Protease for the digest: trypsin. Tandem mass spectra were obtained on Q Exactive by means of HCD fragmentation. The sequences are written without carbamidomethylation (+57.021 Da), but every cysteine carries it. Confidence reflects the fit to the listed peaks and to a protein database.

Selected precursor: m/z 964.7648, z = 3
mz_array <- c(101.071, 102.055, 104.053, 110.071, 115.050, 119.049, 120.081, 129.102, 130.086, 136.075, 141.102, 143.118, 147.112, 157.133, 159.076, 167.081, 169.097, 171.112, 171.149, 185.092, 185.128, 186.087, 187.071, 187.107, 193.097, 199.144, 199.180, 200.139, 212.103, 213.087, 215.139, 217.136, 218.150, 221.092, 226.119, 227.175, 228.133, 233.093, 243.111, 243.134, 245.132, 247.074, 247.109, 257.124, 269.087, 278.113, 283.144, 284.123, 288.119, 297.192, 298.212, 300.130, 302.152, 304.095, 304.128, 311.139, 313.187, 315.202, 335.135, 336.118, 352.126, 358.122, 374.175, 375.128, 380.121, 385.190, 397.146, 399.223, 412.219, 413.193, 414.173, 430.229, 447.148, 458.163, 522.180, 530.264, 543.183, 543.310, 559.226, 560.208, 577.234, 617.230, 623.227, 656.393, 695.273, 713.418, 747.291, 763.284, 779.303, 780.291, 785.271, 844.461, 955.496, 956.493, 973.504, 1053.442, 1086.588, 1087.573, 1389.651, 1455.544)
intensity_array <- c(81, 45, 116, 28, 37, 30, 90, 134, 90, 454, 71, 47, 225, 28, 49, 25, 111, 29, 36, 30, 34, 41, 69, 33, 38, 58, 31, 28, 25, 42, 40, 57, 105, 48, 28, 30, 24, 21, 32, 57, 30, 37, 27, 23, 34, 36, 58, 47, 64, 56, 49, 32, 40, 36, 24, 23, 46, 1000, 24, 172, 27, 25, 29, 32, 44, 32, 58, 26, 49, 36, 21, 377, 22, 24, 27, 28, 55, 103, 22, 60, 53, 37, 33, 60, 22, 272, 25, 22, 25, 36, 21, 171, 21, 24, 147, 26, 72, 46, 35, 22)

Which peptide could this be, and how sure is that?
GGQGNYGYNAATGEYGDMLEMGILDPAK - 99%

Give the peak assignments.
147.112 y1, 218.150 y2, 315.202 y3, 430.229 y4, 543.310 y5, 656.393 y6, 713.418 y7, 844.461 y8, 973.504 y9, 1086.588 y10, 115.050 b2, 243.111 b3, 300.130 b4, 414.173 b5, 577.234 b6, 1053.442 b11, 129.102 y1-18, 130.086 y1-17, 200.139 y2-18, 297.192 y3-18, 412.219 y4-18, 955.496 y9-18, 397.146 b5-17, 559.226 b6-18, 560.208 b6-17, 617.230 b7-17, 779.303 b8-18, 780.291 b8-17, 141.102 PA-28 internal, 143.118 GI-28 internal, 159.076 TG internal, 169.097 PA internal, 171.112 GI internal, 185.092 DP-28 internal, 186.087 GQ internal, 187.071 GE internal, 193.097 YG-28 internal, 199.180 IL-28 internal, 213.087 DP internal, 215.139 LE-28 internal, 217.136 ML-28 internal, 221.092 YG internal, 227.175 IL internal, 243.134 LE internal, 245.132 ML internal, 247.074 DM internal, 257.124 NAA internal, 278.113 NY internal, 284.123 DPA internal, 288.119 TGE internal, 302.152 MGI internal, 304.095 GDM internal, 335.135 GNY internal, 336.118 YGD internal, 374.175 MLE internal, 399.223 GILD internal, 101.071 immonium Q, 102.055 immonium E, 104.053 immonium M, 136.075 immonium Y, 956.493 y9-18 M+1

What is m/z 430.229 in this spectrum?
What appears at m/z 430.229 is y4, namely the last 4 residues (DPAK), charge 1+.

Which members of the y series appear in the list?
y1, y2, y3, y4, y5, y6, y7, y8, y9 and y10.